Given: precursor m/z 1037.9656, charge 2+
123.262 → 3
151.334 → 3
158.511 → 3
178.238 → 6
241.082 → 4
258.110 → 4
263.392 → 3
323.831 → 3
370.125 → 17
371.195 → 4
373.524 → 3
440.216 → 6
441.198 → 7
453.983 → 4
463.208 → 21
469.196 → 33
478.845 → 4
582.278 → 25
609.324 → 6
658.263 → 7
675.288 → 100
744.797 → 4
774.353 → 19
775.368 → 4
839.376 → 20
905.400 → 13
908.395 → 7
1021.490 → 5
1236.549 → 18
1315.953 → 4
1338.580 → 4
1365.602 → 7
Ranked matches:
1. [Gln->pyro-Glu]-QEEVLQESLMMVPDC[Carbamidomethyl]QR	0.99
PTMs: cyclisation to pyroglutamate on the N-terminus and carbamidomethylation on C15
Chemical formula: C85H139N23O31S3
Bond coverage: 10 of 16
Stretches of unproven order: Q1-E2, S8-M10, P13-D14, C15-R17
Peaks accounted for:
123.262 → 3 <none>
151.334 → 3 <none>
158.511 → 3 <none>
178.238 → 6 <none>
241.082 → 4 <b2>
258.110 → 4 <int QE>
263.392 → 3 <none>
323.831 → 3 <none>
370.125 → 17 <b3>
371.195 → 4 <int LQE>
373.524 → 3 <none>
440.216 → 6 <none>
441.198 → 7 <a4>
453.983 → 4 <none>
463.208 → 21 <y3>
469.196 → 33 <b4>
478.845 → 4 <none>
582.278 → 25 <b5>
609.324 → 6 <none>
658.263 → 7 <y5-NH3>
675.288 → 100 <y5>
744.797 → 4 <none>
774.353 → 19 <y6>
775.368 → 4 <none>
839.376 → 20 <b7>
905.400 → 13 <y7>
908.395 → 7 <b8-H2O>
1021.490 → 5 <b9-H2O>
1236.549 → 18 <y10>
1315.953 → 4 <none>
1338.580 → 4 <none>
1365.602 → 7 <y11>

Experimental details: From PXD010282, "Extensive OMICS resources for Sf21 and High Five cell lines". Organisms in this study: Spodoptera frugiperda and Trichoplusia ni. Conditions of this sample: strain: High Five; material: cells; extract: tryptic peptides, high pH reversed-phase prefractionated; method: MaxQuant Andromeda peak list, HCD FTMS. The peptides come from proteins digested with trypsin. Fragments with a clear isotope pattern were recalculated as singly charged ions.